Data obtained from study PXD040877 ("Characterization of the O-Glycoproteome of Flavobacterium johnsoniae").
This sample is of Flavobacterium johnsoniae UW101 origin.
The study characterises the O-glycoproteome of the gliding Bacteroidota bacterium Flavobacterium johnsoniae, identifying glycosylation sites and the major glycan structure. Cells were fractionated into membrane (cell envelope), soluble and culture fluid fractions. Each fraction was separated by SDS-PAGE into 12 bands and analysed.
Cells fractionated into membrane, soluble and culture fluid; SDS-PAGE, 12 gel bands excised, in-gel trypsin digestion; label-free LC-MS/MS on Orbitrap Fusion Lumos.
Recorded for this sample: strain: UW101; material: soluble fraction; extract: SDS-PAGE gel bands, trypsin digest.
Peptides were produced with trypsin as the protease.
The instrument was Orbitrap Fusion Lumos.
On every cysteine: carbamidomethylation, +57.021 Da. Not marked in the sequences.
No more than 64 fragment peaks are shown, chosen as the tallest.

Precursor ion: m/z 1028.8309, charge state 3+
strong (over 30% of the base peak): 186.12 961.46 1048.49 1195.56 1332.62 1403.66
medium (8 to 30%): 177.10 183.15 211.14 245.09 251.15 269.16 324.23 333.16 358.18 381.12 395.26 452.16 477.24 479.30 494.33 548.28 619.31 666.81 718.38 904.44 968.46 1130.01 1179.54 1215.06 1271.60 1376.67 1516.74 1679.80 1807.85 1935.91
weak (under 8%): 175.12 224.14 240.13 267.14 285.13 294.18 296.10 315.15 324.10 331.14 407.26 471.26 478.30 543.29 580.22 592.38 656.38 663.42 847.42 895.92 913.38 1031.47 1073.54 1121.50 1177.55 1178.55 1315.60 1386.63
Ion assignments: 175.12 y(1), 477.24 y(4), 548.28 y(5), 619.31 y(6), 718.38 y(7), 847.42 y(8), 904.44 y(9), 961.46 y(10), 1048.49 y(11), 1195.56 y(12), 1332.62 y(13), 666.81 y(13)++, 1403.66 y(14), 1516.74 y(15), 1679.80 y(16), 1807.85 y(17), 1935.91 y(19), 968.46 y(19)++, 1130.01 y(21)++, 1179.54 y(22)++, 1215.06 y(23)++, 1271.60 y(24)++, 1376.67 y(26)++, 186.12 b(2), 333.16 b(3), 543.29 b(5), 656.38 b(6), 1031.47 y(11)-NH3, 1177.55 y(12)-H2O, 1315.60 y(13)-NH3, 1386.63 y(14)-NH3, 895.92 y(17)-NH3++, 1121.50 y(21)-NH3++, 269.16 b(3)-CH4SO, 315.15 b(3)-H2O, 479.30 b(5)-CH4SO, 592.38 b(6)-CH4SO, 663.42 b(7)-CH4SO, 183.15 internal-PL-CO, 211.14 internal-PL, 245.09 internal-M(+15.99)P, 285.13 internal-HF, 296.10 internal-CY-CO, 324.10 internal-CY, 324.23 internal-PLL, 331.14 internal-AVC, 358.18 internal-M(+15.99)PL, 381.12 internal-CYG, 395.26 internal-PLLA, 452.16 internal-CYGA, 471.26 internal-M(+15.99)PLL, 494.33 internal-PLLAV, 1178.55 y(12)-H2O isotope
Proposed sequence: GKM(+15.99)PLLAVCYGAQYLAHFSGGEVAASNTR
Confidence: 99%
PTMs: oxidation on M3 | Formula: C135H210N38O41S2 | Precursor mass error: -8.0 ppm | Matched intensity: 93% | Bonds covered: 22 of 28 | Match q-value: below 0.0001 | Organism: Flavobacterium johnsoniae